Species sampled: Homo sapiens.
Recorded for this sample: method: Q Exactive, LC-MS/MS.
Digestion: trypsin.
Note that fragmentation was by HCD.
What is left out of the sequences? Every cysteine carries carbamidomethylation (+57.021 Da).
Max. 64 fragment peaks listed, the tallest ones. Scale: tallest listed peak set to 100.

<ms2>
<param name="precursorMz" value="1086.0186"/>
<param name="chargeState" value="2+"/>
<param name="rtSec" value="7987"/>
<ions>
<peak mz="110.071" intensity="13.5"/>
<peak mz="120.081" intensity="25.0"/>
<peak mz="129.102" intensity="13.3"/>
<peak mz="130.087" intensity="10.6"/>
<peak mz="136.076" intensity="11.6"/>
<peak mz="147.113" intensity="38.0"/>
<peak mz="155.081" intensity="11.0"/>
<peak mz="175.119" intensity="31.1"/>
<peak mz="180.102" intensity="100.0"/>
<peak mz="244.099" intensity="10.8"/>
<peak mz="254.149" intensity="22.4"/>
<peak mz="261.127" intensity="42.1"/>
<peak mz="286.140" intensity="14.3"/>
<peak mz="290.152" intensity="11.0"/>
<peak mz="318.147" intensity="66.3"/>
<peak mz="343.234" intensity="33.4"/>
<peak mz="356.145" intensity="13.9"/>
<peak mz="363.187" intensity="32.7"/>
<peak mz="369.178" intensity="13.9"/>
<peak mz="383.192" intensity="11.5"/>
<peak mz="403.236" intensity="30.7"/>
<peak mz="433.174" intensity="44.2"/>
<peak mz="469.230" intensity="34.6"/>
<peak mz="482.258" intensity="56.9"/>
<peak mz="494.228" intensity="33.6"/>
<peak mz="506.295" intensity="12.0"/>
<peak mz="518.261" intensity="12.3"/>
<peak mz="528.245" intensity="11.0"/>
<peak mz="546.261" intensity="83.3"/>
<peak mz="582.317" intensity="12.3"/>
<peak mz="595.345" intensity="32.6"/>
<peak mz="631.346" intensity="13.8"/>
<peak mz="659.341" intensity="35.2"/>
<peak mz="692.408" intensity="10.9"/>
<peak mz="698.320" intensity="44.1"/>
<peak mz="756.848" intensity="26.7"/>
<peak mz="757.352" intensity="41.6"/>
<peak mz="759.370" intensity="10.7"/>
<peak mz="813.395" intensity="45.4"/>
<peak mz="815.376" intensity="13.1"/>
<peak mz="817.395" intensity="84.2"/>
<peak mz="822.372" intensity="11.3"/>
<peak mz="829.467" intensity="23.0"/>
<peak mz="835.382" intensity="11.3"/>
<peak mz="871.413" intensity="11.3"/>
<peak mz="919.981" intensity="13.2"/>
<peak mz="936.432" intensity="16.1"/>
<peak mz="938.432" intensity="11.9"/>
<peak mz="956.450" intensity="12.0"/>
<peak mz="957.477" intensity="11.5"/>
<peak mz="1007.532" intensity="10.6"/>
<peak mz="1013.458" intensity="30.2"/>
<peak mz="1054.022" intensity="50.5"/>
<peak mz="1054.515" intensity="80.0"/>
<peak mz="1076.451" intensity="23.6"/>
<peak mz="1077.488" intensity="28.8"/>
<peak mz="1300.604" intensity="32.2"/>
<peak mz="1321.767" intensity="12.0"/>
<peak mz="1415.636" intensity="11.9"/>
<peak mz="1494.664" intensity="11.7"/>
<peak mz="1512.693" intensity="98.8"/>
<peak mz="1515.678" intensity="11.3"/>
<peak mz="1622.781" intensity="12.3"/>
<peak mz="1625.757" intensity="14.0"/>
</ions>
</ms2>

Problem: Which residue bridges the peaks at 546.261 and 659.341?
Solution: A residue mass of 113.084, that of leucine or isoleucine (L/I), matches the observed gap of 113.080.

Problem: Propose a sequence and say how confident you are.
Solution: {"IM(+15.99)GLDLPDGGHLTHGFMTDK": 0.99}

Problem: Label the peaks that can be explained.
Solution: 147.11 y1+, 363.19 y3+, 494.23 y4+, 698.32 y6+, 835.38 y7+, 936.43 y8+, 1300.60 y12+, 1415.64 y13+, 1512.69 y14+, 756.85 y14++, 1625.76 y15+, 813.40 y15++, 261.13 b2+, 318.15 b3+, 546.26 b5+, 659.34 b6+, 871.41 b8+, 129.10 y1-H2O+, 130.09 y1-NH3+, 1494.66 y14-H2O+, 254.15 b3-CH4SO+, 482.26 b5-CH4SO+, 528.25 b5-H2O+, 595.35 b6-CH4SO+, 290.15 a3+, 518.26 a5+, 631.35 a6+, 1054.02 parent-CH4SO++, 1077.49 parent-NH3++, 286.14 int. GLD, 383.19 int. LPDG, 433.17 int. M(+15.99)GLD, 110.07 H immonium, 120.08 F immonium, 757.35 y14++ M+1, 1054.52 parent-CH4SO++ M+1